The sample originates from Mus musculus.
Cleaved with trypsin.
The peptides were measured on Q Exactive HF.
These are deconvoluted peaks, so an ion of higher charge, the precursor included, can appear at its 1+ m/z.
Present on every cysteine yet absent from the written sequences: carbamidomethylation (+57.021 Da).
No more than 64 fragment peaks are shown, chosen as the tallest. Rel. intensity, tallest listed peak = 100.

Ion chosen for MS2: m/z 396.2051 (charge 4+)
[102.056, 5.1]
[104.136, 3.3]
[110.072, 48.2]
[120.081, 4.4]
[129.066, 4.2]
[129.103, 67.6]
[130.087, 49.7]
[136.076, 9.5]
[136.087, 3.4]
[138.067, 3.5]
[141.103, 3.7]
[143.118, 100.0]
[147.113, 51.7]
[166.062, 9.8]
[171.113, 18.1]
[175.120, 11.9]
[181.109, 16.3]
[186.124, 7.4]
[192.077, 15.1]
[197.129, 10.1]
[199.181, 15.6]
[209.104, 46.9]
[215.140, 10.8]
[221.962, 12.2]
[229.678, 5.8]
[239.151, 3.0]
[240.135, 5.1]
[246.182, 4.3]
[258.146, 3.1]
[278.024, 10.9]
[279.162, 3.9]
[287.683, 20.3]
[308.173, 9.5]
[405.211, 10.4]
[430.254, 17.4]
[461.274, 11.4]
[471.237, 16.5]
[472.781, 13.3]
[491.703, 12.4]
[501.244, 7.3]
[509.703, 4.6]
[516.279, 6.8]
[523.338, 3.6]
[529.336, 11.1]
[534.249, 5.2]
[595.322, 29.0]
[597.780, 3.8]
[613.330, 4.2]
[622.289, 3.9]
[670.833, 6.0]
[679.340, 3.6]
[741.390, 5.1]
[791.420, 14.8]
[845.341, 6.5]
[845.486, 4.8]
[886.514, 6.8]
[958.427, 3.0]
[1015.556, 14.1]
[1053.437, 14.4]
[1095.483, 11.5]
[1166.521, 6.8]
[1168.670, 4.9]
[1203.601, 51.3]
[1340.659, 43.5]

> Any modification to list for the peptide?
None to report.

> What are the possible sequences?
AVAHGDGDTQRDLVK
Chance of being right: 99%

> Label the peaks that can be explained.
mz,ion
147.113,y_1
246.182,y_2
430.254,y_7 2+
516.279,y_9 2+
1203.601,y_11
1340.659,y_12
670.833,y_12 2+
471.237,y_13 3+
171.113,b_2
129.103,y_1-H2O
130.087,y_1-NH3
143.118,a_2
181.109,int(AH-CO)
209.104,int(AH)
308.173,int(VAH)
501.244,int(DTQR)
110.072,imm(H)